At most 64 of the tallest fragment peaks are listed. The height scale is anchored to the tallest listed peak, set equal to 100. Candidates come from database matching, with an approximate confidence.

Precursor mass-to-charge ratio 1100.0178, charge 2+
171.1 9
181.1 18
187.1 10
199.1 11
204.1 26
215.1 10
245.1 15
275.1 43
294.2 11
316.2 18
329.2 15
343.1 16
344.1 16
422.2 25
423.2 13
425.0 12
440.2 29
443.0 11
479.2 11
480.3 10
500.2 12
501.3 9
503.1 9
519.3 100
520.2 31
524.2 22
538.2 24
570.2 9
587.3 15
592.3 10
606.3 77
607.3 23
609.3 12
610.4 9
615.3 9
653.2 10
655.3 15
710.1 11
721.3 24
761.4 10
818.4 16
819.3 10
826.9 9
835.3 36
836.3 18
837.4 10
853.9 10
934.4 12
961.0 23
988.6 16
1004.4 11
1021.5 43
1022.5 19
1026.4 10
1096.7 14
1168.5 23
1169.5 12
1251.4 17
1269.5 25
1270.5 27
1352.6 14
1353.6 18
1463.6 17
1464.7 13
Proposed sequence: VDEPTLQM[Oxidation]TFSVNDSPFAGK [confident]
Formula: C96H147N23O34S
Monoisotopic mass: 2198.0202 Da
Mass error: +0.4 ppm
Measured neutral mass: 2198.021 Da
Marked peaks:
y5+ 519.3
y6+ 606.3
y10+ 1021.5
y3+ 275.1
y8+ 835.3
y5+ isotope 520.2
y2+ 204.1
y4+ 422.2
y12+ 1269.5
y7+ 721.3
y6+ isotope 607.3
y11+ 1168.5
b5-H2O+ 524.2
y10+ isotope 1022.5
y8+ isotope 836.3
a3+ 316.2
b3+ 344.1
b6+ 655.3
y9+ 934.4
y11+ isotope 1169.5
y10-NH3+ 1004.4
b2+ 215.1
a2+ or y2-NH3+ 187.1

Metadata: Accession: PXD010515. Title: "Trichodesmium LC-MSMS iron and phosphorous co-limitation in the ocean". Sample origin: Trichodesmium erythraeum IMS101. Proteins extracted, embedded in polyacrylamide tube gel, reduced, alkylated, trypsin digested, peptides extracted; label-free LC-MS/MS on Orbitrap Fusion. Conditions of this sample: strain: IMS101. Digestion of the proteins employed trypsin. Run on Orbitrap Fusion. The fragment scans are low resolution (about ±0.5 m/z).